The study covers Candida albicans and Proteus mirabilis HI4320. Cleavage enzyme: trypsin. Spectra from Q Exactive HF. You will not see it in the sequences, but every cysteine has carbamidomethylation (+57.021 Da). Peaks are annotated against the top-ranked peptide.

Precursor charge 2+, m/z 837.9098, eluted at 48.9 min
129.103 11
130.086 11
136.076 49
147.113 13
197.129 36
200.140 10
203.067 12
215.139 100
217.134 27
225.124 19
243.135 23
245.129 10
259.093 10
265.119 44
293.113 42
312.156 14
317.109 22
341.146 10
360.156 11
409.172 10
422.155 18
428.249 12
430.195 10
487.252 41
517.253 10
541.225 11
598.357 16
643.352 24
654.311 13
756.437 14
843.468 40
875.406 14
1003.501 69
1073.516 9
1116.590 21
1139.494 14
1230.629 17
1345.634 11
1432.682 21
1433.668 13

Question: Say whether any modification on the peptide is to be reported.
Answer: No, nothing to report.

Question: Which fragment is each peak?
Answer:
m/z 147.11: y_1
m/z 487.25: y_4
m/z 643.35: y_5
m/z 756.44: y_6
m/z 843.47: y_7
m/z 1003.50: y_8
m/z 1116.59: y_9
m/z 1230.63: y_10
m/z 1432.68: y_12
m/z 243.14: b_2
m/z 129.10: y_1-18
m/z 130.09: y_1-17
m/z 225.12: b_2-18
m/z 312.16: b_3-18
m/z 541.23: b_5-18
m/z 654.31: b_6-18
m/z 215.14: a_2
m/z 203.07: internal-SD
m/z 317.11: internal-SDN
m/z 341.15: internal-PNE
m/z 430.20: internal-LSDN
m/z 517.25: internal-CSLR

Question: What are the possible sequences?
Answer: ELSDNLCSLRPNEK
How sure: 99%
Not ruled out: none close

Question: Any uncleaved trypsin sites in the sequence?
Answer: It has none.

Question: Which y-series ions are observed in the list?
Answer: y1, y4, y5, y6, y7, y8, y9, y10 and y12.